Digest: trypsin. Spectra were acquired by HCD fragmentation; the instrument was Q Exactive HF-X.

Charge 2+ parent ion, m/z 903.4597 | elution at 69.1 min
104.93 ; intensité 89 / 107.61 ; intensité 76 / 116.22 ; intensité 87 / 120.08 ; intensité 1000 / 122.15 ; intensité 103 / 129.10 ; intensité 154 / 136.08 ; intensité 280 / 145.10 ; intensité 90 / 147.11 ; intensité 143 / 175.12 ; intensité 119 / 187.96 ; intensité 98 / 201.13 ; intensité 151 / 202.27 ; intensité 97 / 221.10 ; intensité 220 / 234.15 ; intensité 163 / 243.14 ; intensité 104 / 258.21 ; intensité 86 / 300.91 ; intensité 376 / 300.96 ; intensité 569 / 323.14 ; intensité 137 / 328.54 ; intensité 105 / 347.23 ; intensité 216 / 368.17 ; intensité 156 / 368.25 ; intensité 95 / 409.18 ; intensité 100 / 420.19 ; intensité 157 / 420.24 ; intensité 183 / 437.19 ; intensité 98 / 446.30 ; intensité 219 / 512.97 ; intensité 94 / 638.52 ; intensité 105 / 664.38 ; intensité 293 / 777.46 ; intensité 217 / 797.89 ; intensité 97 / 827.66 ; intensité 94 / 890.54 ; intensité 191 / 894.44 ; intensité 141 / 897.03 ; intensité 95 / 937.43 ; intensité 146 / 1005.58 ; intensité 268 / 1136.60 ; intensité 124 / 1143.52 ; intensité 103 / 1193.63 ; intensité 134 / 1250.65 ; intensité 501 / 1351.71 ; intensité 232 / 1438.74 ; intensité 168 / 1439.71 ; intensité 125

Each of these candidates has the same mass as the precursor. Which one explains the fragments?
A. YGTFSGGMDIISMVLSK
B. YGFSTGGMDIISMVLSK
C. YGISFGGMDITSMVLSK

Choose B, YGFSTGGMDIISMVLSK. A count of matched b and y ions gives 12 for A, 15 for B and 6 for C.

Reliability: 99%
Fragment ions:
120.08: immonium F
129.10: y1-H2O
136.08: immonium Y
147.11: y1
201.13: internal IS
221.10: b2
234.15: y2
347.23: y3
368.17: b3
437.19: b4-H2O
446.30: y4
664.38: y6
777.46: y7
890.54: y8
894.44: prec-H2O^2
1005.58: y9
1136.60: y10
1193.63: y11
1250.65: y12
1351.71: y13
1438.74: y14